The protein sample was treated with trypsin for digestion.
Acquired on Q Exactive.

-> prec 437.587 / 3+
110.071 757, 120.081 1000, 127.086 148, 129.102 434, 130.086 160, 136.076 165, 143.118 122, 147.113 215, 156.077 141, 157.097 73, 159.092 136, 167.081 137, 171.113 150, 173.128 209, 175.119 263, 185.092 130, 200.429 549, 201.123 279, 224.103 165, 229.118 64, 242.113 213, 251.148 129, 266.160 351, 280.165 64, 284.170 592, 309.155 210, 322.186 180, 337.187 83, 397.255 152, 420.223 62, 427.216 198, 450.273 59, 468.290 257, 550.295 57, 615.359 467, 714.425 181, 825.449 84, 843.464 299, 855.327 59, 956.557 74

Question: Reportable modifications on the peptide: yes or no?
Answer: No modification to report.

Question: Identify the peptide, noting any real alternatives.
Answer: LGPSIEVFAIHK
Probability: 99%

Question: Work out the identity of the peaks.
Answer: y1 147.113 | y2 284.170 | y3 397.255 | y5 615.359 | y6 714.425 | y8 956.557 | b2 171.113 | b8 843.464 | y1-H2O 129.102 | y1-NH3 130.086 | y2-H2O 266.160 | b4-H2O 337.187 | b5-H2O 450.273 | b8-H2O 825.449 | a2 143.118 | internal-PS-CO 157.097 | internal-PS-H2O 167.081 | internal-SI-CO 173.128 | internal-PS 185.092 | internal-SI 201.123 | internal-GPS-H2O 224.103 | internal-EV 229.118 | internal-GPS 242.113 | internal-IH 251.148 | internal-AIH 322.186 | internal-PSIE 427.216 | Imm-H 110.071 | Imm-F 120.081

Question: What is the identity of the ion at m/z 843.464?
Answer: The annotation at m/z 843.464 is b8, which stands for the first 8 residues (LGPSIEVF), charge 1+.

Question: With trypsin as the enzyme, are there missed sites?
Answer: There are none.